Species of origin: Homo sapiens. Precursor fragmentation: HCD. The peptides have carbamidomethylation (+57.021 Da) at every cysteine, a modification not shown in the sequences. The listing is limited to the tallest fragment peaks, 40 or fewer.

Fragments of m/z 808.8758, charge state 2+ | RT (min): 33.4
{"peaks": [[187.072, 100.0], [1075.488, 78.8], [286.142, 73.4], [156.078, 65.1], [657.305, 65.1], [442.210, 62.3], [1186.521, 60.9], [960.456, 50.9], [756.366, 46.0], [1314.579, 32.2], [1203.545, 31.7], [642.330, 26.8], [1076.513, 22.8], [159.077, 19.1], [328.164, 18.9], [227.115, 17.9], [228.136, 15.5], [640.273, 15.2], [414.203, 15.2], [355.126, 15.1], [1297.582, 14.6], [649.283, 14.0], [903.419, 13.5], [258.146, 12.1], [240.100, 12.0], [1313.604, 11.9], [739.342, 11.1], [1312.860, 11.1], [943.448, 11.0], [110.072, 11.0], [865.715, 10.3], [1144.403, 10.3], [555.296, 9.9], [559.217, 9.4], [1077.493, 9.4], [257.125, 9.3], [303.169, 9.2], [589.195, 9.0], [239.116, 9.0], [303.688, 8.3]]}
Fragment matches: 156.078 = y1, 227.115 = y2, 328.164 = y3, 442.210 = y4, 555.296 = y5, 642.330 = y6, 756.366 = y7, 960.456 = y9, 1075.488 = y10, 1203.545 = y11, 187.072 = b2, 286.142 = b3, 414.203 = b4, 739.342 = y7-NH3, 943.448 = y9-NH3, 1186.521 = y11-NH3, 1313.604 = y12-H2O, 1314.579 = y12-NH3, 657.305 = y12-H2O^2+, 640.273 = b6-NH3, 159.077 = a2, 258.146 = a3, 228.136 = VQ internal, 257.125 = QQ internal, 110.072 = immonium H
Hits:
1. DAVQQDGFNSLNTAH - 99%
Elemental formula: C67H101N21O26
Matched intensity: 83%
Cleavages seen: 12 of 14
Protein: Serine/threonine-protein phosphatase 2B catalytic subunit beta isoform (PPP3CB, P16298)
Protein positions: 497-511
Precursor neutral mass: 1615.737 Da